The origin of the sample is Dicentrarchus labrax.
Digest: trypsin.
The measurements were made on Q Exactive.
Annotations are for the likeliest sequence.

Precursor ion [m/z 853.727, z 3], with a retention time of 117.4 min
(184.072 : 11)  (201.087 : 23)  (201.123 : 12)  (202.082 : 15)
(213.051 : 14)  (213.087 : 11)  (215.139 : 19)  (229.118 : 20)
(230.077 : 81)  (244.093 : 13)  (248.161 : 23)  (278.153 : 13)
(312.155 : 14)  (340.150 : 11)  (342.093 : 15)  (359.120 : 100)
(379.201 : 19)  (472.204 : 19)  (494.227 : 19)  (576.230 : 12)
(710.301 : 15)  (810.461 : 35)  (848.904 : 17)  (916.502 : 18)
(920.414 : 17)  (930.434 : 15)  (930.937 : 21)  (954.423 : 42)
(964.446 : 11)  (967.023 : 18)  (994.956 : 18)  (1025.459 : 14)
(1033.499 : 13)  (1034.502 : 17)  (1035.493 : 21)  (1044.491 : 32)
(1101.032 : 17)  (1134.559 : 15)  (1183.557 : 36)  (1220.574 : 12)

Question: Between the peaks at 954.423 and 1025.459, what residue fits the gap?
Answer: gap=71.036; residue=alanine (A); residue mass=71.037

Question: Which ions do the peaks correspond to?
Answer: 278.153 y2; 379.201 y3; 494.227 y4; 710.301 y6; 954.423 y8; 1025.459 y9; 848.904 y15 2+; 930.434 y16 2+; 994.956 y17 2+; 1044.491 y18 2+; 1101.032 y19 2+; 230.077 b2; 359.120 b3; 472.204 b4; 1035.493 y18-H2O 2+; 213.051 b2-NH3; 342.093 b3-NH3; 202.082 a2; 201.123 internal VE-CO; 229.118 internal VE; 576.230 internal PFSED; 930.937 y16 2+ isotope

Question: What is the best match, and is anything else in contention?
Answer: NDEIVEYGPFRDVAPFSEDTMK
ID confidence: 0.99